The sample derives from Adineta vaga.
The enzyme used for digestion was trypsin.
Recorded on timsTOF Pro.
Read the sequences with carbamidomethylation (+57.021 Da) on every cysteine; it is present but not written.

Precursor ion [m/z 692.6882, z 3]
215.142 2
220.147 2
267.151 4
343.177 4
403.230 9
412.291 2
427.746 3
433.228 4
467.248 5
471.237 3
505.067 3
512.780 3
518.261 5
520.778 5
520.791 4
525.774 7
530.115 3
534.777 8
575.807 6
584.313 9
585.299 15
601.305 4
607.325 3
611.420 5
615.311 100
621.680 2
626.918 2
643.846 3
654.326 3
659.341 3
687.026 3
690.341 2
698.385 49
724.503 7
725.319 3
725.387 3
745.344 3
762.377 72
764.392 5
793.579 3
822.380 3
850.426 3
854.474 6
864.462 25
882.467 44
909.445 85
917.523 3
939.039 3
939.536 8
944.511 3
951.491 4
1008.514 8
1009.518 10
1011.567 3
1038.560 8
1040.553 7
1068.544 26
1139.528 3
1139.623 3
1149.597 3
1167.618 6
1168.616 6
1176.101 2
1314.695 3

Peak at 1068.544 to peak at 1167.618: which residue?
The gap equals 99.074 and corresponds to valine (V), which has a residue mass of 99.068.

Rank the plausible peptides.
ARLDELPSWVFFPDVER - very strong, 99%

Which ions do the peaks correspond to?
615.311 = y(5), 909.445 = y(7), 762.377 = y(6), 698.385 = b(6), 882.467 = b(8), 1068.544 = b(9), 864.462 = b(8)-H2O, 585.299 = b(5), 1009.518 = y(8) iso1, 403.230 = y(3), 584.313 = b(10)^2, 534.777 = b(9)^2, 1008.514 = y(8), 1040.553 = a(9), 525.774 = b(9)-H2O^2, 1168.616 = b(10) iso1, 854.474 = a(8), 1167.618 = b(10), 575.807 = b(10)-NH3^2, 518.261 = y(4), 433.228 = b(8)-NH3^2, 1139.623 = a(10), 1314.695 = b(11), 1149.597 = b(10)-H2O, 745.344 = y(6)-NH3

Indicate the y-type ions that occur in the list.
y3, y4, y5, y6, y7 and y8.

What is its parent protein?
Extended synaptotagmin-2 (XAT740_LOCUS11365, A0A814E653, Adineta ricciae), residues 141 to 157; number of other genes with the same peptide: 9.

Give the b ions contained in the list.
b5, b6, b8, b9, b10 and b11.

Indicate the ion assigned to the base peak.
The ion observed at m/z 615.311 is y(5). It represents the last 5 residues (PDVER), charge 1+.